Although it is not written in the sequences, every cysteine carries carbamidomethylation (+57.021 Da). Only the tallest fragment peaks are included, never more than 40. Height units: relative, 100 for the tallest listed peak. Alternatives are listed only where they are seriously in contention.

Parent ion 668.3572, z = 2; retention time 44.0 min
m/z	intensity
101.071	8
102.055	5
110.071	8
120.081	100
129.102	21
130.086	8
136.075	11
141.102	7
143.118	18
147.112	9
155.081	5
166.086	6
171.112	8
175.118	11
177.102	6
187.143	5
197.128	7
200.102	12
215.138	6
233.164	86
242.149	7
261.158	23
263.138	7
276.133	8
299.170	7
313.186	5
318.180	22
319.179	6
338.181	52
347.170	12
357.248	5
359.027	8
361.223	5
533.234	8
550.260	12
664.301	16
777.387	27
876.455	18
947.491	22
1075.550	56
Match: FIGAAVLNPDYR [almost certain]
Formula: C62H94N16O17 | Cleavages seen: 9 of 11 | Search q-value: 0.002 | Observed mass: 1334.700 Da | Cleavage: one end was not made by the enzyme
Labelled peaks: imm F (120.081) | imm Y (136.075) | internal-IG-CO (143.118) | internal-IG (171.112) | y1 (175.118) | internal-GAA (200.102) | a2 (233.164) | internal-IGA (242.149) | b2 (261.158) | internal-GAAV (299.170) | internal-IGAA (313.186) | b3 (318.180) | y2 (338.181) | y4-NH3 (533.234) | y4 (550.260) | y5 (664.301) | y6 (777.387) | y7 (876.455) | y8 (947.491) | y10 (1075.550)

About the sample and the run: Recorded for this sample: genotype: wild type; material: lung. The peptides result from digestion with trypsin. The peptide ions were fragmented by HCD.